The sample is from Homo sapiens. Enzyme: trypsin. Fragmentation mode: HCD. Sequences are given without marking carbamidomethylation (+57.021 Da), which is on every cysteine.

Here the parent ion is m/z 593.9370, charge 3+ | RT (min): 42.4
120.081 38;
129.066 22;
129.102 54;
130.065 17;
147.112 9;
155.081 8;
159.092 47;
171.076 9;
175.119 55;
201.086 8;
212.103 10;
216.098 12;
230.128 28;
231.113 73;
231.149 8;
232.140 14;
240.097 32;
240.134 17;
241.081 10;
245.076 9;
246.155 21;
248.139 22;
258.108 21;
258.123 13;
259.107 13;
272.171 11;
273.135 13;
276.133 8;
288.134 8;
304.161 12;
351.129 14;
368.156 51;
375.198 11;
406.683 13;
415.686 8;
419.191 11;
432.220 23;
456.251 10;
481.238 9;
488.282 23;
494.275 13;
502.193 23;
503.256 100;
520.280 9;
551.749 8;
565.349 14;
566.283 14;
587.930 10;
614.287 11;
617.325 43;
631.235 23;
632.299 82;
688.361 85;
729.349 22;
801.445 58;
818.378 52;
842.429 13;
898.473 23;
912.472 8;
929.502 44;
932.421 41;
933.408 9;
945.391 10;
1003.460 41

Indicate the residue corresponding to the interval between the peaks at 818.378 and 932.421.
The peaks are 114.043 apart, matching asparagine (N) with residue mass 114.043.

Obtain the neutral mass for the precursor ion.
1778.789 Da. Working: subtract the proton mass 1.00728 from the m/z, then multiply by 3.

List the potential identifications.
QFEDEKANWEAQQ[+0.9840]R
P(correct): 0.95

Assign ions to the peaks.
immonium F (120.081), immonium W (159.092), y1+ (175.119), internal EA (201.086), internal ED (245.076), a2+ (248.139), internal QQ[+0.9840] (258.108), b2-H2O+ (258.123), b2-NH3+ (259.107), b2+ (276.133), y2+ (304.161), b7-H2O++ (415.686), y3+ (432.220), b4-H2O+ (502.193), y4+ (503.256), y9++ (566.283), p-H2O+++ (587.930), y5-H2O+ (614.287), b5-H2O+ (631.235), y5+ (632.299), y6+ (818.378), y7+ (932.421), b8-NH3+ (945.391), y8+ (1003.460)

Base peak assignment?
The peak at m/z 503.256 is the ion y4+, which here means the last 4 residues (AQQR), charge 1+.

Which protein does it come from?
Septin-7 (SEPTIN7, Q16181), residues 403 to 416.

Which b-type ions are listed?
b2.

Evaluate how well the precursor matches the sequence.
+1.8 ppm, based on a calculated m/z of 593.9359.